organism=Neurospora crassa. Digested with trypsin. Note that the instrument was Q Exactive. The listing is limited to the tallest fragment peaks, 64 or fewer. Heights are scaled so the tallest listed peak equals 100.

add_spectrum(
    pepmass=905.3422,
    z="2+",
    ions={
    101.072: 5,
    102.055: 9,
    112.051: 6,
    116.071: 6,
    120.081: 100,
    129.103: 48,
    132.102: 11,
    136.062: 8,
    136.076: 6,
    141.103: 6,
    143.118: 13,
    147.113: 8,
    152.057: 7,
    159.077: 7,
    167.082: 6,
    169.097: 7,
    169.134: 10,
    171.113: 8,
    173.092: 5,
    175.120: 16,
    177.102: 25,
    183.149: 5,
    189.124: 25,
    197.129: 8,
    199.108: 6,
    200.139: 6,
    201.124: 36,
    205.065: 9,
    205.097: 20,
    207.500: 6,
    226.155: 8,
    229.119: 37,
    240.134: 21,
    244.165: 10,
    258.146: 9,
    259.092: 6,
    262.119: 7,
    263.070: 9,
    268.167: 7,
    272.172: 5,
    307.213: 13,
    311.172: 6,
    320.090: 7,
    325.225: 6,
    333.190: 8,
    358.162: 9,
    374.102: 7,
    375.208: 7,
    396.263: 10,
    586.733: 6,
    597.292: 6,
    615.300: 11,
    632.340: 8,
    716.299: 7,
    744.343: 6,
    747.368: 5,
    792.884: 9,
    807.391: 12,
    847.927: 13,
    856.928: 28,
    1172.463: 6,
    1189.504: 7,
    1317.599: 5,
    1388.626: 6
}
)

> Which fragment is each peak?
immonium E 102.055, immonium F 120.081, y1 132.102, y2-H2O 171.113, y2 189.124, a2 201.124, b2 229.119, int. GFG 262.119, int. DM(+15.99)G 320.090, b3 358.162, b10-H3PO4++ 586.733, b5-H2O 597.292, b5 615.300, b6 744.343, b10-H3PO4 1172.463

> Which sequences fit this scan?
#1 VEEKEES(+79.97)DEDM(+15.99)GFGL, 0.99

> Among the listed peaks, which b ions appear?
b2, b3, b5 and b6.

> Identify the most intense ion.
m/z 120.081: immonium F, the immonium ion of phenylalanine.